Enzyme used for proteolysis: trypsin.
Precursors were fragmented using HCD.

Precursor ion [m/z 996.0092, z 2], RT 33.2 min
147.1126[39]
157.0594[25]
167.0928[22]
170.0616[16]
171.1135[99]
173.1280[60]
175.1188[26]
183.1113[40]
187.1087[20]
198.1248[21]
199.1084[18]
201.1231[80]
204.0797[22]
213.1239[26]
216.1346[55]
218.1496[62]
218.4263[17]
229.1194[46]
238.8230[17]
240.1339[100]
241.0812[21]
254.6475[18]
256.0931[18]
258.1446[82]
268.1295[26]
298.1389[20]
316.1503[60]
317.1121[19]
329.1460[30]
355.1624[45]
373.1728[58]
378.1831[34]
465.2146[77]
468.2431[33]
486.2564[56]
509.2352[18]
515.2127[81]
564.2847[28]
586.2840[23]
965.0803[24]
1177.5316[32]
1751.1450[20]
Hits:
- LGSLDLSKPTSNDVVSC[Carbamidomethyl]AK (98%)
PTMs: carbamidomethylation on C17
Formula: C83H143N23O31S
Calculated mass: 1990.0041 Da
Share of listed intensity explained: 68%
Backbone bonds with an ion: 8 of 18
Measured neutral mass: 1990.004 Da
Fragment ions:
147.1126 y1+
171.1135 b2+
187.1087 int. VS
198.1248 int. SK-H2O
199.1084 int. PT
201.1231 y2-NH3+
216.1346 int. SK
218.1496 y2+
229.1194 int. LD
240.1339 b3-H2O+
258.1446 b3+
298.1389 int. SLD-H2O
316.1503 int. SLD
317.1121 int. SND
329.1460 int. NDV
373.1728 int. GSLD
378.1831 y3+
465.2146 y4+
468.2431 b5-H2O+
486.2564 b5+
515.2127 int. PTSND
564.2847 y5+